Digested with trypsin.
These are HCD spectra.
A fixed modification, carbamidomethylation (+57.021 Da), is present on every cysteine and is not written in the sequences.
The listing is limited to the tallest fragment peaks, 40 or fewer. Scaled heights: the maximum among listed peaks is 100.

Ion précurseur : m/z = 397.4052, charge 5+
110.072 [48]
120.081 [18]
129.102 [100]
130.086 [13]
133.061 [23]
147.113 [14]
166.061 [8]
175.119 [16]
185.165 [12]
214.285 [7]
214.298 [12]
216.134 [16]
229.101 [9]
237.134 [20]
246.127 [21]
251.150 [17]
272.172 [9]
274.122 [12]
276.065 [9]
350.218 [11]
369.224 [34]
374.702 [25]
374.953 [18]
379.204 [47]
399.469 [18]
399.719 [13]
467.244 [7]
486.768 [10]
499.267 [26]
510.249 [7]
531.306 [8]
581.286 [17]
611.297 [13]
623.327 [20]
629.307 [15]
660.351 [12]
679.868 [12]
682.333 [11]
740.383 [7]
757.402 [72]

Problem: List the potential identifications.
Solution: {"DCIVHLCISKPERPMK": "99%"}

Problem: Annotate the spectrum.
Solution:
129.102	y1-H2O
757.402	y6
110.072	immonium H
379.204	y6²⁺
499.267	y12³⁺
623.327	y10²⁺
147.113	y1
611.297	internal-PERPM
130.086	y1-NH3
660.351	y5
679.868	y11²⁺
350.218	internal-IVH
486.768	y8²⁺
276.065	b2
531.306	y4
740.383	y6-NH3
510.249	internal-CIVH

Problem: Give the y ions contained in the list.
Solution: y1, y4, y5, y6, y8, y10, y11 and y12.

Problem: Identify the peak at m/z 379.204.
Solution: Peak m/z 379.204 -> y6²⁺: the last 6 residues (PERPMK), charge 2+.